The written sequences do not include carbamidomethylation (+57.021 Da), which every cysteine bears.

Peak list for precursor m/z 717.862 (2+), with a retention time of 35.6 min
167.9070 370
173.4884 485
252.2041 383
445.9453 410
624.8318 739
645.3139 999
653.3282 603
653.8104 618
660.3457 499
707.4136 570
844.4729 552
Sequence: DASGPYHYQLRK
Match confidence: probable, 90%
PTMs: none | Matched intensity: 38% | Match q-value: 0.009 | Taxon: Bacillus atrophaeus | Measured neutral mass: 1433.709 Da | Stretches of unproven order: S3-Y6, Y8-K12
Fragment assignments:
ion	m/z
y5	707.41
y6	844.47
y10++	624.83
y11++	660.35

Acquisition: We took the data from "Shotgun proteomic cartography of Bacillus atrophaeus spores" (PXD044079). Source species: Bacillus atrophaeus ATCC 9372. Cleavage enzyme: trypsin. Data acquired on Q Exactive HF.